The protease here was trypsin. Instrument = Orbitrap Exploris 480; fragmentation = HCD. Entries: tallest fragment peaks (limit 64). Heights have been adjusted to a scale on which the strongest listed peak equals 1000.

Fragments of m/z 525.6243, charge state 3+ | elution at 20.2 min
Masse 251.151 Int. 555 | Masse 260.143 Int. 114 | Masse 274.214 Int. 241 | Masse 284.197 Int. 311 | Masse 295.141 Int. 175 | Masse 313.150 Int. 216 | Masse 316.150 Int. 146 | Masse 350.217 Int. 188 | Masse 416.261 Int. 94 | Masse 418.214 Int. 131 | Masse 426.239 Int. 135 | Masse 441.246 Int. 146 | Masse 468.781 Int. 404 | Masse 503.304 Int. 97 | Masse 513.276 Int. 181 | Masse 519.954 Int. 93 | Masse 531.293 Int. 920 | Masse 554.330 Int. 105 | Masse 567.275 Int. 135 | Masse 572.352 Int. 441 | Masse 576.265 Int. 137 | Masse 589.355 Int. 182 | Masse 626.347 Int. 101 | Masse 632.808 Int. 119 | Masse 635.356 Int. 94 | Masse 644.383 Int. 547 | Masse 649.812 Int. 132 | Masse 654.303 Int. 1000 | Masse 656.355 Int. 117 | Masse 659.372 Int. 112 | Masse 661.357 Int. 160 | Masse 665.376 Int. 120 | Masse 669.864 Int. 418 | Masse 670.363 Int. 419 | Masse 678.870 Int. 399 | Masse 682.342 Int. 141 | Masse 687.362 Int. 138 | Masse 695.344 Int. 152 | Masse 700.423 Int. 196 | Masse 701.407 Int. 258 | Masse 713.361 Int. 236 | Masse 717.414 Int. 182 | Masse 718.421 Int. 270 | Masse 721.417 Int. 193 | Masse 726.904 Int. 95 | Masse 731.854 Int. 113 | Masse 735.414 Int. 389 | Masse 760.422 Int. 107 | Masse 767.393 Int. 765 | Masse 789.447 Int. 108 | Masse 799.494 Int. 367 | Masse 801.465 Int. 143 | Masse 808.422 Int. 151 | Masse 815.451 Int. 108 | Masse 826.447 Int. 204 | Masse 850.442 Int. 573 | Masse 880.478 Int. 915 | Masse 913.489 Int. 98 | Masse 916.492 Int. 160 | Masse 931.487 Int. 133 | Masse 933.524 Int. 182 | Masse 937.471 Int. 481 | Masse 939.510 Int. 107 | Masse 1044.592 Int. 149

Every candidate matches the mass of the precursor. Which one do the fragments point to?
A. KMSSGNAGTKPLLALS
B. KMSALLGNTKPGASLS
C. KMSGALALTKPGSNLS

The answer is B. b and y ion matches: 3 for A, 14 for B and 4 for C.

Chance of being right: 0.99
Fragment matches: b5 = 531.293, b6 = 644.383, b14-NH3^2 = 670.363, b14-H2O^2 = 669.864, b14^2 = 678.870, b15^2 = 735.414, int LLG = 284.197, b7 = 701.407, int PGAS = 313.150, b9 = 916.492, b10 = 1044.592, int NTKP = 441.246, int PGASL = 426.239, y10 = 931.487, b4 = 418.214, b2 = 260.143, y7 = 659.372, b8 = 815.451, y8 = 760.422, b13-H2O^2 = 626.347, a5 = 503.304, b15-NH3^2 = 726.904, b13^2 = 635.356, precursor-NH3^3 = 519.954